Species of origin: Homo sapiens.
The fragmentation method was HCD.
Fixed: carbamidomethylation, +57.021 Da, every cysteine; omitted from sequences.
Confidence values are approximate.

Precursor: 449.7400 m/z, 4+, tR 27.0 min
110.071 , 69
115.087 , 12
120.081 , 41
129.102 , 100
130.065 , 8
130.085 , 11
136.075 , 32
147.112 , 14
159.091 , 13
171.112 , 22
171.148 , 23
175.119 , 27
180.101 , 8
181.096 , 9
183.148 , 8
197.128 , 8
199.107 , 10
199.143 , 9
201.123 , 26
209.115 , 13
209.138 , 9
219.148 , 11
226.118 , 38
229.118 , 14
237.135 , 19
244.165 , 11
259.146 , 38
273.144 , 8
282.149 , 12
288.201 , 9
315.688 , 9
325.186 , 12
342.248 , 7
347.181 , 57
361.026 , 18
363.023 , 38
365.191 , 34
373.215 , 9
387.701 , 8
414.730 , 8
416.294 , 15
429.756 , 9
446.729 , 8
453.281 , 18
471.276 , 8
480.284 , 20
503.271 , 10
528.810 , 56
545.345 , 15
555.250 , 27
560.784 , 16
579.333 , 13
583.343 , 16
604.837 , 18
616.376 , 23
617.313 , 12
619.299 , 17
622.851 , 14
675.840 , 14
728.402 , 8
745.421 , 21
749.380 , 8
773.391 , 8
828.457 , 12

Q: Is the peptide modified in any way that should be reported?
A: Yes - oxidation on M9.

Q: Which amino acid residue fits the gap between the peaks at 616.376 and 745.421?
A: The observed gap, 129.045, agrees with the residue mass of glutamate (E), 129.043.

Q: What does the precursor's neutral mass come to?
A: Neutral mass = 4 × (m/z − 1.00728) = 1794.931 Da.

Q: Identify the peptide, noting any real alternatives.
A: HVQPTLDLM(ox)EAELRK, near certain, 99%

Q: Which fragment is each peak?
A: {"y1": 147.112, "y3": 416.294, "y5": 616.376, "y6": 745.421, "y6++": 373.215, "y7++": 446.729, "y8++": 503.271, "y9++": 560.784, "b2": 237.135, "b3": 365.191, "b5++": 282.149, "y1-H2O": 129.102, "y1-NH3": 130.085, "y7-CH4SO": 828.457, "y7-CH4SO++": 414.730, "y8-CH4SO++": 471.276, "b3-H2O": 347.181, "b5-H2O++": 273.144, "b7-H2O": 773.391, "a2": 209.138, "VQP internal": 325.186, "immonium H": 110.071}

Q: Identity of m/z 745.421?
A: m/z 745.421: y6, the last 6 residues (EAELRK), charge 1+.

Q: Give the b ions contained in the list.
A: b2, b3 and b5.